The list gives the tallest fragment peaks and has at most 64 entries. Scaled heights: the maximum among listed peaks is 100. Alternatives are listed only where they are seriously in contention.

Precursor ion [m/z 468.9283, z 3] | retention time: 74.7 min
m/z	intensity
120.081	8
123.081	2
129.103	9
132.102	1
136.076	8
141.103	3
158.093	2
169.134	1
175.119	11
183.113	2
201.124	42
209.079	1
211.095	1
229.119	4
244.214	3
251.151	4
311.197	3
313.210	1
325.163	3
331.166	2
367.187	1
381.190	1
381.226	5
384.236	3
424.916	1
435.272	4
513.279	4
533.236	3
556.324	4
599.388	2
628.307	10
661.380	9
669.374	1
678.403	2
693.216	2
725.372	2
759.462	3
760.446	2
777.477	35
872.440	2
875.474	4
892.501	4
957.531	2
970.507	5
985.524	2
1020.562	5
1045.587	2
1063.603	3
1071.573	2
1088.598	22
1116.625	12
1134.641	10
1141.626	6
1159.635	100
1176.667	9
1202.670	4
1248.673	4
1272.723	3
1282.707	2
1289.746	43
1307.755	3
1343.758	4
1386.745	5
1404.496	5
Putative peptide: DIAGRDVSRFLR, 0.99
Modified residues: none
Monoisotopic mass: 1403.7633 Da
Precursor mass error: -0.2 ppm
Share of listed intensity explained: 70%
Source protein: Alpha-centractin (ACTR1A, P61163)
Position in protein: 184-195
Precursor neutral mass: 1403.763 Da
Stretches of unproven order: A3-R5, S8-R9, F10-L11
Fragment matches: 175.119 -> y1 | 435.272 -> y3 | 678.403 -> y5 | 777.477 -> y6 | 892.501 -> y7 | 1176.667 -> y10 | 1289.746 -> y11 | 229.119 -> b2 | 513.279 -> b5 | 628.307 -> b6 | 970.507 -> b9 | 158.093 -> y1-NH3 | 661.380 -> y5-NH3 | 759.462 -> y6-H2O | 760.446 -> y6-NH3 | 875.474 -> y7-NH3 | 1088.598 -> y9-NH3 | 1159.635 -> y10-NH3 | 1272.723 -> y11-NH3 | 201.124 -> a2 | 120.081 -> imm. F

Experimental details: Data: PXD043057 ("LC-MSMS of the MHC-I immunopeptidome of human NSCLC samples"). Biological source: Homo sapiens. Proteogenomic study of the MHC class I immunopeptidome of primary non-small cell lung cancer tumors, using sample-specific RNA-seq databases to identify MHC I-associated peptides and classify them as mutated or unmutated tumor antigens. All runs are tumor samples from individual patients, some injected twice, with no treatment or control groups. The sample: material: lung tumor tissue; clinical group: non-small cell lung carcinoma; extract: MHC class I immunoprecipitation (W6/32), eluted peptides. No enzymatic digestion preceded the measurement of these peptides. Which instrument? orbitrap.